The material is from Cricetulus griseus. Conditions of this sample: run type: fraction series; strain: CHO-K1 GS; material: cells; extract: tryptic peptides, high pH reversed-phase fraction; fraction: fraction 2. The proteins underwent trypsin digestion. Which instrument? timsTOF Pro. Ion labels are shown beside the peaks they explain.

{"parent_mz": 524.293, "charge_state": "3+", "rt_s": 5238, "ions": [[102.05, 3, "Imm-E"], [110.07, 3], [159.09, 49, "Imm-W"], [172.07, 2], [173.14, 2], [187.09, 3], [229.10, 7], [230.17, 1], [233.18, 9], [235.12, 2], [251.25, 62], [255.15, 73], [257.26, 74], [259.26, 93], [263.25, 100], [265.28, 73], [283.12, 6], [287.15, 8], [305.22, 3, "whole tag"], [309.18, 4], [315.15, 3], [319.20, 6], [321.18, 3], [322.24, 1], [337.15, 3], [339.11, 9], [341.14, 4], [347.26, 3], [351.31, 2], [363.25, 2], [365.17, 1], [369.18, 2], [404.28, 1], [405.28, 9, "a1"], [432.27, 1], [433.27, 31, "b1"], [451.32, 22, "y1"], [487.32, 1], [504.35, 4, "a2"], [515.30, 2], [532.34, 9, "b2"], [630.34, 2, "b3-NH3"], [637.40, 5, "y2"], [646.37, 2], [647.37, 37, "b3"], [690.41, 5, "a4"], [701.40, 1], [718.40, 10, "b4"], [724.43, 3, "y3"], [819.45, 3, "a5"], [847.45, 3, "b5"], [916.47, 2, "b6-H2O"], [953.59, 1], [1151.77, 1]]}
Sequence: [+304.2071]-QVDAESWK[+304.2071]
Est. probability: 99%
Mods: a TMTpro tag on the N-terminus and a TMTpro tag on K8 | Theoretical neutral mass: 1569.8648 Da | Cleavages seen: 7 of 7 | Protein's organism: Cricetulus griseus | Measured neutral mass: 1569.857 Da | Stretches of unproven order: none